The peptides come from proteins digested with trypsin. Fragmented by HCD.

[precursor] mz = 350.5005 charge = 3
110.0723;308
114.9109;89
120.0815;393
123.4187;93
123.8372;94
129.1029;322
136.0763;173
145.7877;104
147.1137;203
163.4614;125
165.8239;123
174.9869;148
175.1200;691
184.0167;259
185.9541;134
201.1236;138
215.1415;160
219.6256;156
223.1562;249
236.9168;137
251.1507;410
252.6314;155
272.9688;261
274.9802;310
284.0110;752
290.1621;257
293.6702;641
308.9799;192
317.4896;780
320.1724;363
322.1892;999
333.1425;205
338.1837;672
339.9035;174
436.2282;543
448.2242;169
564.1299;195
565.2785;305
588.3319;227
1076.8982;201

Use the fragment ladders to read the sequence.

The precursor is at m/z 350.5005, its charge is 3+, and its neutral mass is 1048.480 Da.

Series: y; read from: C-terminus; start: water plus a proton (19.018):
y1 175.1200: +156.1022 = R
y2 322.1892: +147.0692 = F
y3 436.2282: +114.0390 = N
y4 565.2785: +129.0503 = E
Spacing between the final y ion and MH+: 484.21 = a gap, not read here

b series, read from the N-terminus, beginning at a proton (1.007):
b2 251.1507: +250.1434 = a gap consistent with H + L/I
b3 338.1837: +87.0330 = S

The complement of y 565.2785 lies 147.03 from b 338.1837: M(+15.99)

That gives <gap 250.1434>SM(ox)ENFR; these steps do not settle the rest.

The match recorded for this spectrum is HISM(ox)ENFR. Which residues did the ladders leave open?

HI accounts for the 250.1434 gap (calc. 250.143).
The peptide's calculated mass is 1048.476 Da.

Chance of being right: 0.99
Identified fragments:
mz,ion
110.0723,imm. H
120.0815,imm. F
175.1200,y1
201.1236,IS internal
223.1562,a2
251.1507,b2
320.1724,b3-18
322.1892,y2
338.1837,b3
436.2282,y3
565.2785,y4